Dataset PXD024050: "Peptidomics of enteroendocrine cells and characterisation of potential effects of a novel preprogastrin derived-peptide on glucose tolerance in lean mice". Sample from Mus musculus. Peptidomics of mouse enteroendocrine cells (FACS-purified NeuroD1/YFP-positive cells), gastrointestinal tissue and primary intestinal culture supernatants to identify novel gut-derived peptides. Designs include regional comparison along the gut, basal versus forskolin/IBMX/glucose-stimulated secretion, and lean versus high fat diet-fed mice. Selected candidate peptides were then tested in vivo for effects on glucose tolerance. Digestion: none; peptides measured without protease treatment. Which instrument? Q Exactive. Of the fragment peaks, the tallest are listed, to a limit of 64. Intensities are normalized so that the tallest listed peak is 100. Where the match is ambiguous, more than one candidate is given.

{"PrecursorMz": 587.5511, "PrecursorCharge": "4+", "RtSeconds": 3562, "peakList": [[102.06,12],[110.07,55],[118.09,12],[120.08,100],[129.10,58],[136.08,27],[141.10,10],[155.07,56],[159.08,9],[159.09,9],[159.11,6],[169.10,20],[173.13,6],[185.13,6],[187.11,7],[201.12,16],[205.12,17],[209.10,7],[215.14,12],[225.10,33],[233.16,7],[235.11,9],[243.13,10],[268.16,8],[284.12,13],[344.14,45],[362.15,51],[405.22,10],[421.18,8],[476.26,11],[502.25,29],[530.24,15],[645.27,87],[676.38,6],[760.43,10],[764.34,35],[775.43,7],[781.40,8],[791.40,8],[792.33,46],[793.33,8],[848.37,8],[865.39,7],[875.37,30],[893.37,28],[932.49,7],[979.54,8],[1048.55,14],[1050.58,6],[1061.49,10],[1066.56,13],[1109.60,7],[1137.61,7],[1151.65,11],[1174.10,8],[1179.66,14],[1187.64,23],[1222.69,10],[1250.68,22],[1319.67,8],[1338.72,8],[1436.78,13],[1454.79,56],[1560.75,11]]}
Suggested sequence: SHHPADFTPAVHASLDKFLASV (prob. 0.50); SHHPADFTPAVHASLDKFIASV (prob. 0.50)
I/L variants: identical fragment masses.
Measured neutral mass: 2346.175 Da
Peak annotations, assuming the first: {"110.07": "imm H", "118.09": "y1", "120.08": "imm F", "141.10": "int(PA-CO)", "159.08": "int(AS)", "169.10": "int(PA)", "173.13": "int(SL-CO)", "185.13": "int(LA)", "187.11": "y2-H2O", "201.12": "int(SL)", "205.12": "y2", "209.10": "int(HA)", "225.10": "b2", "268.16": "int(PAV)", "284.12": "int(PAD)", "344.14": "b3-H2O", "362.15": "b3", "405.22": "int(PAVH)", "421.18": "int(HPAD)", "476.26": "int(PAVHA)", "502.25": "a5", "530.24": "b5", "645.27": "b6", "792.33": "b7", "875.37": "b8-H2O", "979.54": "y9", "1050.58": "y10", "1061.49": "b10", "1187.64": "y11", "1436.78": "y14-H2O", "1454.79": "y14"}